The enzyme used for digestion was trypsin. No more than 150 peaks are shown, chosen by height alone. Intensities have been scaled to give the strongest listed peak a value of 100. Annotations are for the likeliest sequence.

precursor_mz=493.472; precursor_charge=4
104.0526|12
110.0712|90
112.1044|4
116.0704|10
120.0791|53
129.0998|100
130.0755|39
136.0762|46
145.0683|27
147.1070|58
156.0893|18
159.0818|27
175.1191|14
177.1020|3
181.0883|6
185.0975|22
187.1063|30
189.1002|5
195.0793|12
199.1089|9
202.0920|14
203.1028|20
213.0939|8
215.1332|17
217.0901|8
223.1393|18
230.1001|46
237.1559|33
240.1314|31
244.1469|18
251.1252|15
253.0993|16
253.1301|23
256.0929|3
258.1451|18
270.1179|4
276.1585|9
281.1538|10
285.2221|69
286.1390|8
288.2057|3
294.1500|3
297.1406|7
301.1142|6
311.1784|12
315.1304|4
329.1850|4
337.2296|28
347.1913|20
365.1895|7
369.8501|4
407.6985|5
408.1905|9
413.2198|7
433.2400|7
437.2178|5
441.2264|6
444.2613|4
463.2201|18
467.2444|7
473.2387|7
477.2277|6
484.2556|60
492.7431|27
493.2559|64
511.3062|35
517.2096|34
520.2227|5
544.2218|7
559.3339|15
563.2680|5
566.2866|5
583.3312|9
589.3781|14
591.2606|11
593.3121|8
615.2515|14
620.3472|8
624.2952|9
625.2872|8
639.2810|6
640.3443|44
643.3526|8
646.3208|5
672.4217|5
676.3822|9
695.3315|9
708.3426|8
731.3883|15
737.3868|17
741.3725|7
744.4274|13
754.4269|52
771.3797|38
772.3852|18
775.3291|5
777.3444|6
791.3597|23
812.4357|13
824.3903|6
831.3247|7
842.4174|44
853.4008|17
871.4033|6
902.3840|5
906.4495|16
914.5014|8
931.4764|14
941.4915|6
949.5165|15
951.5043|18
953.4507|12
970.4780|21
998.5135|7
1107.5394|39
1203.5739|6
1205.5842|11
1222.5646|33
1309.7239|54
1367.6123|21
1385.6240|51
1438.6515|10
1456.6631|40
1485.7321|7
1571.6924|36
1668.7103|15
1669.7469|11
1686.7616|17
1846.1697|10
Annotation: 276.1585 is y2 +EK; 347.1913 is y3 +A; 484.2556 is y4 +H; 583.3312 is y5 +V; 640.3443 is y6 +G; 771.3797 is y7 +M; 842.4174 is y8 +A; 970.4780 is y9 +Q; 1107.5394 is y10 +H; 369.8501 is y10+++; 1222.5646 is y11 +D; 408.1905 is y11+++; 1385.6240 is y12 +Y; 1456.6631 is y13 +A; 1571.6924 is y14 +D; 286.1390 is b3 +DGL; 329.1850 is y3-H2O; 566.2866 is y5-NH3; 953.4507 is y9-NH3; 477.2277 is y9-NH3++; 1367.6123 is y12-H2O; 1438.6515 is y13-H2O; 777.3444 is y14-H2O++; 1668.7103 is y15-NH3; 258.1451 is a3; 301.1142 is int NDA; 437.2178 is int VHAE; 104.0526 is imm. M; 110.0712 is imm. H; 136.0762 is imm. Y; 772.3852 is y7 13C
Best match: DGLNDAYDHQAMGVHAEK
ID confidence: 0.99
PTMs: none
Formula: C82H123N25O30S
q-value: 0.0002